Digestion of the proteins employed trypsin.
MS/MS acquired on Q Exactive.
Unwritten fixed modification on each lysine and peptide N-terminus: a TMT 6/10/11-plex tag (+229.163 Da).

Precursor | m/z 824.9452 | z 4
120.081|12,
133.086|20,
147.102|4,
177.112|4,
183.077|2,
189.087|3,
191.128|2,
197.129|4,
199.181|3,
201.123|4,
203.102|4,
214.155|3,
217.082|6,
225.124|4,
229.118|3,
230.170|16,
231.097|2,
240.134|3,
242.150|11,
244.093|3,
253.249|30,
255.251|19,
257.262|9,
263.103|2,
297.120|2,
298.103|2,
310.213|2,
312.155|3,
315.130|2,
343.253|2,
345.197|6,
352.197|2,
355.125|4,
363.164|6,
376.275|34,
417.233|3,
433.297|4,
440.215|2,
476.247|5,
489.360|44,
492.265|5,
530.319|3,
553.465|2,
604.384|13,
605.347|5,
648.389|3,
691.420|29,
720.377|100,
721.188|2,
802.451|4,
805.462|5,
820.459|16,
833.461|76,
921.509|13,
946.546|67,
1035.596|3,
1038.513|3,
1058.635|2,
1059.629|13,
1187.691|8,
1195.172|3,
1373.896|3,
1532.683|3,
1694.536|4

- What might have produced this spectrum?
  DFLDILLQLQADGLSEFDLTESDLK
Posterior probability: 99%

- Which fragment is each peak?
  b4 at 720.377; b5 at 833.461; b6 at 946.546; y2 at 489.360; y1 at 376.275; y4 at 691.420; intact tag at 230.170; y5 at 820.459; y3 at 604.384; b7 at 1059.629; y6 at 921.509; immonium F at 120.081; int(LQ) at 242.150; b8 at 1187.691; int(SE) at 217.082; b1 at 345.197; b2 at 492.265; a5 at 805.462; b3 at 605.347; int(LS) at 201.123; int(TE-CO) at 203.102; y5-H2O at 802.451; int(LQ-CO) at 214.155; int(ADG) at 244.093; int(LD) at 229.118; int(SE-CO) at 189.087; int(TE) at 231.097; int(FD) at 263.103; int(QAD) at 315.130